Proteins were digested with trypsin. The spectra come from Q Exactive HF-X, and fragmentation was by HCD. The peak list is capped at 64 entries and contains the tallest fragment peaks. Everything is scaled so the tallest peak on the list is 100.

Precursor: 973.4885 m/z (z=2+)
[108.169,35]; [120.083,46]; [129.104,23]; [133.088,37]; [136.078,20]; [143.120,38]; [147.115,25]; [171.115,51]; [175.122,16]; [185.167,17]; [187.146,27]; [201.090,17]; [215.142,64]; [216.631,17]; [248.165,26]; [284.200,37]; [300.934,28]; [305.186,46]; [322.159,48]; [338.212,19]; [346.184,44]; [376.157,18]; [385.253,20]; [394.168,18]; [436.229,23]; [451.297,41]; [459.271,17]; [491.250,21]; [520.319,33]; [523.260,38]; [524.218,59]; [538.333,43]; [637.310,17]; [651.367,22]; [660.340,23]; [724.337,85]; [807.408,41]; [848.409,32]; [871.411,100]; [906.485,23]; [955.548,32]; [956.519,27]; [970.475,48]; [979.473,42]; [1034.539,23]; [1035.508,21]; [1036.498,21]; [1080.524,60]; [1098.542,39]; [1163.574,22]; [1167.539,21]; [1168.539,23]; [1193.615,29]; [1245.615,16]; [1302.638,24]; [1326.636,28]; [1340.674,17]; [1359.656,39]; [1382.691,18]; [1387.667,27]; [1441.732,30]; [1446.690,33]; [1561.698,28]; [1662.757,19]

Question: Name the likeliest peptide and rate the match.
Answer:
1. GILTDSGGFQVFSLSDM[+15.9949]R, almost certain, 99%

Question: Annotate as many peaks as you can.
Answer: 871.411 (y7), 724.337 (y6), 215.142 (LT internal), 1080.524 (y9-18), 524.218 (y4), 171.115 (b2), 322.159 (y2), 970.475 (y8), 120.083 (imm(F)), 807.408 (y7-64), 1359.656 (y12), 1098.542 (y9), 143.120 (a2), 284.200 (b3), 1446.690 (y13), 1561.698 (y14), 187.146 (LT-28 internal), 1302.638 (y11), 660.340 (y6-64), 1034.539 (y9-64), 906.485 (y8-64), 385.253 (b4), 1662.757 (y15), 1382.691 (y13-64), 637.310 (y5), 1245.615 (y10), 175.122 (y1)

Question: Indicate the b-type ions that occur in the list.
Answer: b2, b3 and b4.